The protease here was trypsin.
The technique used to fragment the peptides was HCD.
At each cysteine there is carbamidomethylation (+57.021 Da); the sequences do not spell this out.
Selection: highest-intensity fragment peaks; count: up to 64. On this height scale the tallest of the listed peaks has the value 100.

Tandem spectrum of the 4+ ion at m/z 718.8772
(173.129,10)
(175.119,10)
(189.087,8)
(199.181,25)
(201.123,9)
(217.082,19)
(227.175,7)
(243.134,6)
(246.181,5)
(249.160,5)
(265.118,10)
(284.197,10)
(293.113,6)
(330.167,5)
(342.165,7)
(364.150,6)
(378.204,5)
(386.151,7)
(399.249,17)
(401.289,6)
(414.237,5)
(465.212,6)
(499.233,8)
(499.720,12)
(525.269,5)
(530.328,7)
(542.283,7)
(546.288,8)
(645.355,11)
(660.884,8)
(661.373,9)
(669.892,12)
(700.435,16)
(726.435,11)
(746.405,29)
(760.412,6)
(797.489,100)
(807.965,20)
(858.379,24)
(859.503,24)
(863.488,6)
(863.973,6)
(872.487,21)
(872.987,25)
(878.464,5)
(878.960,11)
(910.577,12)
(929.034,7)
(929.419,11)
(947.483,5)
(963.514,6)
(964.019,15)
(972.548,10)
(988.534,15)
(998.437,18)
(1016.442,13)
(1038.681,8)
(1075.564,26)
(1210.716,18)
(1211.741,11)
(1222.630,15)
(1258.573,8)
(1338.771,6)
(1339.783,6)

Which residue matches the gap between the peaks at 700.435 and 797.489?
The peaks are 97.054 apart, matching proline (P) with residue mass 97.053.

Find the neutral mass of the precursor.
The m/z less the proton mass (1.00728), all multiplied by 4, is 2871.480 Da.

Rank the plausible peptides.
M[Oxidation]THISTGGGASLEYLQGDKLPGLEILR
Certainty: 0.99

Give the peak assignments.
173.129 = IS-CO internal | 175.119 = y1 | 189.087 = ST internal | 199.181 = IL-CO internal | 201.123 = IS internal | 227.175 = IL internal | 243.134 = LE internal | 265.118 = EY-CO internal | 293.113 = EY internal | 330.167 = SLE internal | 386.151 = b3 | 399.249 = y7²⁺ | 401.289 = y3 | 414.237 = GDKL internal | 465.212 = b10²⁺ | 499.233 = b4 | 499.720 = b11-H2O²⁺ | 530.328 = y4 | 660.884 = y12-H2O²⁺ | 661.373 = y12-NH3²⁺ | 669.892 = y12²⁺ | 700.435 = y6 | 726.435 = y13²⁺ | 797.489 = y7 | 807.965 = y14²⁺ | 858.379 = b9 | 863.488 = y15-H2O²⁺ | 863.973 = y15-NH3²⁺ | 872.487 = y15²⁺ | 872.987 = y15²⁺ iso1 | 910.577 = y8 | 929.034 = y16²⁺ | 929.419 = b10 | 964.019 = y17-NH3²⁺ | 972.548 = y17²⁺ | 998.437 = b11-H2O | 1016.442 = b11 | 1038.681 = y9 | 1210.716 = y11 | 1258.573 = b13 | 1338.771 = y12 | 1339.783 = y12 iso1
Probably mixed in: SEFSELTVELER, charge 2, m/z 719.86; its peaks: 217.082 = b2 | 364.150 = b3 | 546.288 = y4 | 645.355 = y5 | 746.405 = y6 | 988.534 = y8 | 1075.564 = y9 | 1222.630 = y10